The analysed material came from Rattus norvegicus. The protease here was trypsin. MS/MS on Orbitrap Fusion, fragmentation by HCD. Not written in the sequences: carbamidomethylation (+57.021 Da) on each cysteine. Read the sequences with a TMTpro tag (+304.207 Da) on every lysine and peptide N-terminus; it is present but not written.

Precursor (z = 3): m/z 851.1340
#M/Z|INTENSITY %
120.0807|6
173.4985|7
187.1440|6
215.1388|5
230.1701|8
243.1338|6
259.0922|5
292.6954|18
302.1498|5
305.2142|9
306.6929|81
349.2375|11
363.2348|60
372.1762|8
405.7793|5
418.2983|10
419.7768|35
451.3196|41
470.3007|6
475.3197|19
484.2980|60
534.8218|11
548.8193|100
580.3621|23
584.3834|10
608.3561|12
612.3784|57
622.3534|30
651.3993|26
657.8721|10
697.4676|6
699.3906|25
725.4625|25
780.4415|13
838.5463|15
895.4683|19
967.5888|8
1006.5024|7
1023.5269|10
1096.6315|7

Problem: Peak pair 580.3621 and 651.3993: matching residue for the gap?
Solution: Spacing 71.0372 -> alanine (A), residue mass 71.0371.

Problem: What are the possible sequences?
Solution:
  LGHILEEFATLQDEAEK: almost certain, 99%

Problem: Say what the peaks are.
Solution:
| m/z | ion |
|---|---|
| 120.0807 | immonium F |
| 187.1440 | int TL-CO |
| 215.1388 | int TL |
| 243.1338 | int LE |
| 259.0922 | int EE |
| 305.2142 | tag ion |
| 306.6929 | b3^2 |
| 363.2348 | b4^2 |
| 372.1762 | int LEE |
| 418.2983 | b1 |
| 419.7768 | b5^2 |
| 451.3196 | y1 |
| 475.3197 | b2 |
| 484.2980 | b6^2 |
| 548.8193 | b7^2 |
| 580.3621 | y2 |
| 584.3834 | a3 |
| 612.3784 | b3 |
| 622.3534 | b8^2 |
| 651.3993 | y3 |
| 657.8721 | b9^2 |
| 697.4676 | a4 |
| 699.3906 | b10-H2O^2 |
| 725.4625 | b4 |
| 780.4415 | y4 |
| 838.5463 | b5 |
| 895.4683 | y5 |
| 967.5888 | b6 |
| 1006.5024 | y6-NH3 |
| 1023.5269 | y6 |
| 1096.6315 | b7 |

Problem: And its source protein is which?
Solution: N-alpha-acetyltransferase 35, NatC auxiliary subunit (Naa35, Q6DKG0), residues 450 to 466.

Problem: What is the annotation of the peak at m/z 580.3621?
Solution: At m/z 580.3621 the ion is y2, which denotes the last 2 residues (EK), charge 1+.

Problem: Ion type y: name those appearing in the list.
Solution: y1, y2, y3, y4, y5 and y6.

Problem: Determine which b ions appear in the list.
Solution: b1, b2, b3, b4, b5, b6, b7, b8 and b9.